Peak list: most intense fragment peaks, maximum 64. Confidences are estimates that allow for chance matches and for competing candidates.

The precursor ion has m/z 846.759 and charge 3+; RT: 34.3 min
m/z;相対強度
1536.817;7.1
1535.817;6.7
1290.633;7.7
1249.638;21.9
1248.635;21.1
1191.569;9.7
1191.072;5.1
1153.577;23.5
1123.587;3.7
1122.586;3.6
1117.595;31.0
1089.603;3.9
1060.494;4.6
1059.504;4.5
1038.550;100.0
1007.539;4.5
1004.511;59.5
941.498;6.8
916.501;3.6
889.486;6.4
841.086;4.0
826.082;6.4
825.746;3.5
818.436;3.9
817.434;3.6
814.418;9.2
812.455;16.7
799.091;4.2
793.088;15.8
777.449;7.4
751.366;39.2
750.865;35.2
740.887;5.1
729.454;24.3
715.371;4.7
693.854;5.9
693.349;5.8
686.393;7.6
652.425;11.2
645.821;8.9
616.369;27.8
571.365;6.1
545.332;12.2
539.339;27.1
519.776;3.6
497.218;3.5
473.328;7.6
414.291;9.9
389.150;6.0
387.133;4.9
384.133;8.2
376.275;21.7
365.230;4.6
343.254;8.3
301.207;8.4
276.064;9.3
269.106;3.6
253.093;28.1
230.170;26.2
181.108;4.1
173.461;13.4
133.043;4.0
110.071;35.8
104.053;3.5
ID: (+229.16)-ALMALC(+57.02)DLMHDPEC(+57.02)IYK(+229.16)
Est. probability: 0.99
Lower-ranked matches: none
Mods: a TMT 6/10/11-plex tag on the N-terminus, carbamidomethylation on C6, carbamidomethylation on C14 and a TMT 6/10/11-plex tag on K17 | Chemical formula: C105[13C]8H182N24[15N]2O31S4 | Calculated mass: 2537.2556 Da | Matched intensity: 80% | Cleavages seen: 16 of 16 | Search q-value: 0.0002 | Protein: Radial spoke head 14 homolog (RSPH14, Q9UHP6) | Position in protein: 46-62 | Neutral mass: 2537.255 Da | Residues whose order the peaks leave open: none
Identified fragments: [(104.053, "imm M"), (110.071, "imm H"), (133.043, "imm C(cam)"), (230.170, "whole tag"), (253.093, "internal HD"), (269.106, "internal MH"), (276.064, "internal C(+57.02)D"), (301.207, "b1"), (376.275, "y1"), (384.133, "internal MHD"), (387.133, "internal PEC(+57.02)"), (389.150, "internal LC(+57.02)D"), (414.291, "b2"), (497.218, "internal DLMH"), (519.776, "y6 2+"), (539.339, "y2"), (545.332, "b3"), (616.369, "b4"), (645.821, "y8 2+"), (652.425, "y3"), (693.349, "b10 2+"), (693.854, "b10 2+ 13C"), (729.454, "b5"), (750.865, "b11 2+"), (751.366, "b11 2+ 13C"), (812.455, "y4"), (841.086, "precursor-NH3 3+"), (889.486, "b6"), (941.498, "y5"), (1004.511, "b7"), (1038.550, "y6"), (1089.603, "a8"), (1117.595, "b8"), (1153.577, "y7"), (1248.635, "b9"), (1249.638, "b9 13C"), (1290.633, "y8")]
Another precursor seems to contribute: (+229.16)-LIDDMVAQAMK(+229.16), charge 2, m/z 846.98; its peaks: b3 571.365, b4 686.393, y5 777.449, b5 817.434, b6 916.501, y8 1122.586

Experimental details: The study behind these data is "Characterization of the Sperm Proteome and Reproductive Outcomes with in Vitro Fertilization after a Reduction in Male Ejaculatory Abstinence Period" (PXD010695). Sample origin: Homo sapiens. Sample details: material: sperm from semen; clinical group: normal. Digested with trypsin. MS2 spectra: HCD, acquired on Orbitrap Fusion.